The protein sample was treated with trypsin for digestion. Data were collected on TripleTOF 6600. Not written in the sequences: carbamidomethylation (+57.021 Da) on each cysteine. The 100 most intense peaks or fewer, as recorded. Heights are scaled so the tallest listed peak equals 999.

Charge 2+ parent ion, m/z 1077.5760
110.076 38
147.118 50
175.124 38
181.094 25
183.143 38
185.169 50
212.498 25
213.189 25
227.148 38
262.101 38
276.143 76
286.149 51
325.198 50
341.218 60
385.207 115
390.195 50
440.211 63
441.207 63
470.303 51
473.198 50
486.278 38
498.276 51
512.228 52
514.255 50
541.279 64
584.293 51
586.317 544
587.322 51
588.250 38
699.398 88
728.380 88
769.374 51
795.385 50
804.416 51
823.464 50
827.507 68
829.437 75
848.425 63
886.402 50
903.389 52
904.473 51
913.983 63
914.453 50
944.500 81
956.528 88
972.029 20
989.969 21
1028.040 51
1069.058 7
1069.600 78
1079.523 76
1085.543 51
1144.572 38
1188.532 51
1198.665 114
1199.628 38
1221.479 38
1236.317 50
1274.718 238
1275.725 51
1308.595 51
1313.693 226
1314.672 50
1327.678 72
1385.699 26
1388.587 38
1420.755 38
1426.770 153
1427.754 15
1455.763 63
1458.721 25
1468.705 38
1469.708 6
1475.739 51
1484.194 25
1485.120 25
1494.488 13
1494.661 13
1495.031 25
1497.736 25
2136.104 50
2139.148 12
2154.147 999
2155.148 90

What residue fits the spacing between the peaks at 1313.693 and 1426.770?
The gap equals 113.077 and corresponds to leucine or isoleucine (L/I), which has a residue mass of 113.084.

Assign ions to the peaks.
y3 +NEK = 390.195, y5 +PV = 586.317, y6 +L = 699.398, y7 +K = 827.507, y8 +E = 956.528, y10 +EL = 1198.665, y11 +D = 1313.693, y12 +L = 1426.770, y16²⁺ = 913.983, y18²⁺ +ID = 1028.040, b4 = 385.207, b7 +LET = 728.380, b10 +LDE = 1085.543, b12 +LE = 1327.678, b13 +K = 1455.763, b8-H2O = 823.464, a13 = 1427.754, prec-NH3²⁺ = 1069.058, prec = 2154.147, internal PVNE = 440.211, y5 iso1 = 587.322, prec iso1 = 2155.148

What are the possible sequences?
VIDGLETLDELEKLPVNEK
Assignment confidence: 99%
Other possibilities: none in contention

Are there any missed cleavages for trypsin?
The enzyme failed to cut after K13, giving a count of 1.

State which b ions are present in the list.
b4, b7, b10, b12 and b13.

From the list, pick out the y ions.
y3, y5, y6, y7, y8, y10, y11, y12, y16 and y18.